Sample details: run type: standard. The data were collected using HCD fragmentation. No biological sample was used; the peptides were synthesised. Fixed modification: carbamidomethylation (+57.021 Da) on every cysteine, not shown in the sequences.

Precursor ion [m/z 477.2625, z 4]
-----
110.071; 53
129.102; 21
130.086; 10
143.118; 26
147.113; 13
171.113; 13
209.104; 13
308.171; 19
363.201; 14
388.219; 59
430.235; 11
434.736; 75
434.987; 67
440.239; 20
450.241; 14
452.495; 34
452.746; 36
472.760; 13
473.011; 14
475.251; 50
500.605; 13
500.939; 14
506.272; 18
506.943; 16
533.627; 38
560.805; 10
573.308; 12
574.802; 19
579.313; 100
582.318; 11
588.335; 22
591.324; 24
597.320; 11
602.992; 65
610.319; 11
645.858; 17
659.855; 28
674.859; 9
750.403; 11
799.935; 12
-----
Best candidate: VAHVLRQFTEHLSPGSK, probability 0.99
Molecular formula: C85H136N26O24
Theoretical neutral mass: 1905.0221 Da
Bond coverage: 9 of 16
Precursor neutral mass: 1905.021 Da
Peaks accounted for:
-----
110.071; 53 [imm H]
129.102; 21 [y1-H2O+]
130.086; 10 [y1-NH3+]
143.118; 26 [a2+]
147.113; 13 [y1+]
171.113; 13 [b2+]
209.104; 13 [int AH]
308.171; 19 [b3+]
363.201; 14 [y7++]
388.219; 59 [y4+]
430.235; 11 [?]
434.736; 75 [y15++++]
434.987; 67 [y15++++ isotope]
440.239; 20 [b11+++]
450.241; 14 [?]
452.495; 34 [y16++++]
452.746; 36 [y16++++ isotope]
472.760; 13 [precursor-H2O++++]
473.011; 14 [precursor-NH3++++]
475.251; 50 [y5+]
500.605; 13 [y13+++]
500.939; 14 [y13+++ isotope]
506.272; 18 [?]
506.943; 16 [b13+++]
533.627; 38 [y14+++]
560.805; 10 [?]
573.308; 12 [?]
574.802; 19 [?]
579.313; 100 [y15+++]
582.318; 11 [b10-H2O++]
588.335; 22 [y6+]
591.324; 24 [b10++]
597.320; 11 [?]
602.992; 65 [y16+++]
610.319; 11 [?]
645.858; 17 [?]
659.855; 28 [b11++]
674.859; 9 [?]
750.403; 11 [y13++]
799.935; 12 [y14++]
-----